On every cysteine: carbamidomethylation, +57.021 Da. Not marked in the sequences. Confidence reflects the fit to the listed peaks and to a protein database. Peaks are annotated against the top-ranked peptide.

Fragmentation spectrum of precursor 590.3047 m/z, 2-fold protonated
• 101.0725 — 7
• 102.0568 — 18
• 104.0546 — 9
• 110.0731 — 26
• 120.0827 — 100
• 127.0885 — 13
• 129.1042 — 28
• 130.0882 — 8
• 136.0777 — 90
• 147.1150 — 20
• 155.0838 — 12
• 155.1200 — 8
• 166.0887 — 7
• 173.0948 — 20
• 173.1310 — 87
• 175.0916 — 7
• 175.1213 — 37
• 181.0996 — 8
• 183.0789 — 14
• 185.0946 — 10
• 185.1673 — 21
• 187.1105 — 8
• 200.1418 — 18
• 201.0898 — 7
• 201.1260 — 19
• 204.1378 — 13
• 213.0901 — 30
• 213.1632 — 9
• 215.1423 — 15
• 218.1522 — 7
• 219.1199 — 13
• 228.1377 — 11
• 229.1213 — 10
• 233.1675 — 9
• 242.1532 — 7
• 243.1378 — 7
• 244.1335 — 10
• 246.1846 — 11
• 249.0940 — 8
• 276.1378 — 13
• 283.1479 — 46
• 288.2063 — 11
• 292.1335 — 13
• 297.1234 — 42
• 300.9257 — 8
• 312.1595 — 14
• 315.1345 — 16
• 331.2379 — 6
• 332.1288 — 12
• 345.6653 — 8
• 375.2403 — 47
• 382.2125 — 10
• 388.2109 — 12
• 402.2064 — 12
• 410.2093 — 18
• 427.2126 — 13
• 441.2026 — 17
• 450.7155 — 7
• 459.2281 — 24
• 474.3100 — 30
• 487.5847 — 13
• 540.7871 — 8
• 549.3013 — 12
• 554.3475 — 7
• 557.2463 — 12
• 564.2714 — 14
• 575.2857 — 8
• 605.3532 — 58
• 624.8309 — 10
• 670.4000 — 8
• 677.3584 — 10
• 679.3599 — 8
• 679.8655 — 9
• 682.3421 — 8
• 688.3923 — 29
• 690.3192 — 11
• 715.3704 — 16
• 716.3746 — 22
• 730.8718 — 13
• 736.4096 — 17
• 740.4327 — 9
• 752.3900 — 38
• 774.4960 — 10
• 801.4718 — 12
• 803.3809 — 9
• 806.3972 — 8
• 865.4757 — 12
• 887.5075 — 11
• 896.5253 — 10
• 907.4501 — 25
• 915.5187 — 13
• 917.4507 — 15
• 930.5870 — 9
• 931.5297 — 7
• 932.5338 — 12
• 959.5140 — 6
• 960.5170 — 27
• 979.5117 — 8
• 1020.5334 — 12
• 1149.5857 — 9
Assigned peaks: 102.06 a1, 104.05 Imm-M, 173.09 a2, 175.12 y1, 183.08 b2-H2O, 201.09 b2, 288.21 y2, 297.12 b3-H2O, 315.13 b3, 375.24 y3, 410.21 b4-H2O, 474.31 y4, 557.25 b5-H2O, 605.35 y5, 688.39 y6-CH4SO, 752.39 y6, 801.47 y7-CH4SO, 865.48 y7, 915.52 y8-CH4SO, 979.51 y8
Peptide: EANLM[Oxidation]MVSLR
Match confidence: 99%
Competing matches: n/a
Elemental formula: C48H86N14O16S2
Calculated monoisotopic mass: 1178.5788 Da
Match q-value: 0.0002
Measured neutral mass: 1178.595 Da
Order taken from the database: E1-A2
Probably mixed in: YFPDVEITELHHDR (3+, m/z 590.96): 427.21 y3, 564.27 y4, 677.36 y5, 806.40 y6, 907.45 y7, 1020.53 y8, 1149.59 y9

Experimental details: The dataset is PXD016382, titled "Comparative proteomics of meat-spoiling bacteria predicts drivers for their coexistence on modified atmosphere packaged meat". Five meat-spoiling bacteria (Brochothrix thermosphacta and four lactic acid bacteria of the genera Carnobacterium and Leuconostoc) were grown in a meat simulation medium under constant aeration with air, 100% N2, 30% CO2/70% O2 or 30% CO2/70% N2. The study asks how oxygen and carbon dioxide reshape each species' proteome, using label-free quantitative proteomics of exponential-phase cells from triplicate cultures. Sample details: material: bacterial cells; medium: meat simulation medium; time: exponential growth phase. enzyme=trypsin. Acquisition details: instrument Q Exactive HF-X, fragmentation HCD.